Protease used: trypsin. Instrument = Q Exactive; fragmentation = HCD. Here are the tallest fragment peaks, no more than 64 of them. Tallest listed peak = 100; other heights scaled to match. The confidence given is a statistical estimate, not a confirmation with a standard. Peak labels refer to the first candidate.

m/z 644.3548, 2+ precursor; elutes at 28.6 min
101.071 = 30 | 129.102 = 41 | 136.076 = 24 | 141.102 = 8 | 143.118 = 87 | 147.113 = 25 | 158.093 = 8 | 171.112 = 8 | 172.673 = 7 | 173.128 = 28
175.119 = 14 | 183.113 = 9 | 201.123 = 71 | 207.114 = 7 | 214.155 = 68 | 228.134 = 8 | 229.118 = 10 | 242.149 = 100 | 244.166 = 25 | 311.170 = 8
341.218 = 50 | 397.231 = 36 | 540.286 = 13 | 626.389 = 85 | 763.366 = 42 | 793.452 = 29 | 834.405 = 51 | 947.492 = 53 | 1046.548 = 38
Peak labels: 175.119 -> y1 +R | 763.366 -> y8 | 834.405 -> y9 +A | 947.492 -> y10 +I | 1046.548 -> y11 +V | 171.112 -> b1 +[Carbamidomethyl]-I | 242.149 -> b2 +A | 341.218 -> b3 +V | 158.093 -> y1-NH3 | 793.452 -> b9-H2O | 143.118 -> a1 | 214.155 -> a2
Interpretation: [Carbamidomethyl]-IAVIAGTGANSTR (85%) / something else (15%)
Precursor mass error: +0.6 ppm
Backbone bonds with an ion: 6 of 12
Precursor neutral mass: 1286.695 Da